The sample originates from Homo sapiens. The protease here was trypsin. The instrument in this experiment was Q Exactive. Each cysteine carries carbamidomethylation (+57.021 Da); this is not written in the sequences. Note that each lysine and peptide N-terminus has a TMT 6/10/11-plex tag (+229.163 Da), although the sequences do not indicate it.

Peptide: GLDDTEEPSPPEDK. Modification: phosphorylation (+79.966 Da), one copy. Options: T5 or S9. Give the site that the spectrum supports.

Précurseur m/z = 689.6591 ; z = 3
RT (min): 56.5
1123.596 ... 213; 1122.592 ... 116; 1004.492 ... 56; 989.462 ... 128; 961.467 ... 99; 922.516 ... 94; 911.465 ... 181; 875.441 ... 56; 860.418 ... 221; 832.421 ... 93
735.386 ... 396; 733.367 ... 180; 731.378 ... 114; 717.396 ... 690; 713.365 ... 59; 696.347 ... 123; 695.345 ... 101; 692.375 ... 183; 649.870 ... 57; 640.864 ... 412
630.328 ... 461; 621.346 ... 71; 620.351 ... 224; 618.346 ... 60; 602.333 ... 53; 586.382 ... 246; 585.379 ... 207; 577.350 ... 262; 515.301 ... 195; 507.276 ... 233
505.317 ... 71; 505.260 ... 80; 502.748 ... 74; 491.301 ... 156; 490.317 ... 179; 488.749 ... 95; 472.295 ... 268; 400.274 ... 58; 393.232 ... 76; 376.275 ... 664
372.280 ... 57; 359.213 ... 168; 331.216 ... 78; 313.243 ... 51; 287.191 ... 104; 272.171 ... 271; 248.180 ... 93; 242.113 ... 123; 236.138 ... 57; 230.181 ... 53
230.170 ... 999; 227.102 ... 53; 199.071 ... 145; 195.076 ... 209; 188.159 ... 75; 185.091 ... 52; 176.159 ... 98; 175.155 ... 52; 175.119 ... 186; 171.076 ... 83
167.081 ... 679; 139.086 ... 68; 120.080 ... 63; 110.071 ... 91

The modification is located at S9, i.e. GLDDTEEPS(ph)PPEDK. b5 at 731.378, b6 at 860.418 and b7 at 989.462 will fit S9 but will not fit T5.

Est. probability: 99%
Annotation: whole tag 230.170, b1 287.191, a2 372.280, y1 376.275, b2 400.274, y2 491.301, b3 515.301, y3-H2O 602.333, b4 630.328, b5-H2O 713.365, y4 717.396, b5 731.378, a6 832.421, b6 860.418, a7 961.467, b7 989.462